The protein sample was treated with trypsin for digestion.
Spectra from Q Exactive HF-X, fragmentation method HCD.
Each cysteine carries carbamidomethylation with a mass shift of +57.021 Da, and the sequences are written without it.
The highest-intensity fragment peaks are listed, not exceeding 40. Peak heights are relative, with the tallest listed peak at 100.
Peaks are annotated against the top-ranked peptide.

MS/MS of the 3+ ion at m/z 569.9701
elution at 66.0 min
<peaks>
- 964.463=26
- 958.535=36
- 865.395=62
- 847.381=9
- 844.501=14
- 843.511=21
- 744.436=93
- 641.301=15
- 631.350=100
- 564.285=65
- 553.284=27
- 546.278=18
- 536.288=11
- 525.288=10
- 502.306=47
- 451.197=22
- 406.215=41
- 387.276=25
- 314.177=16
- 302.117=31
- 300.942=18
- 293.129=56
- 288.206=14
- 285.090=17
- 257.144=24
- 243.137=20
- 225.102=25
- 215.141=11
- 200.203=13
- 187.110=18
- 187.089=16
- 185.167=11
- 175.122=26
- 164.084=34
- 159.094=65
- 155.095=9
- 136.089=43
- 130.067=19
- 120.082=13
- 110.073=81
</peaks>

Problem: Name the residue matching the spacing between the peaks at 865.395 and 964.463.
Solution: Observed difference: 99.068. Matching residue: valine (V). Residue mass: 99.068.

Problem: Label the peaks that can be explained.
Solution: imm H at 110.073 | imm W at 159.094 | y1 at 175.122 | int. EI-CO at 215.141 | b2 at 225.102 | int. EI at 243.137 | y2 at 288.206 | int. WD at 302.117 | y3 at 387.276 | b4 at 451.197 | y4 at 502.306 | a5 at 536.288 | b5-H2O at 546.278 | b5 at 564.285 | y5 at 631.350 | int. PEIWD at 641.301 | y6 at 744.436 | y7 at 843.511 | b7-H2O at 847.381 | b7 at 865.395 | y8 at 958.535 | b8 at 964.463

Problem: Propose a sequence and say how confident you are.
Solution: HSPEIWDVLEDVIR
Conf.: high

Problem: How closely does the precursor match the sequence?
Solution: The error is +15.0 ppm, given a calculated m/z of 569.9615.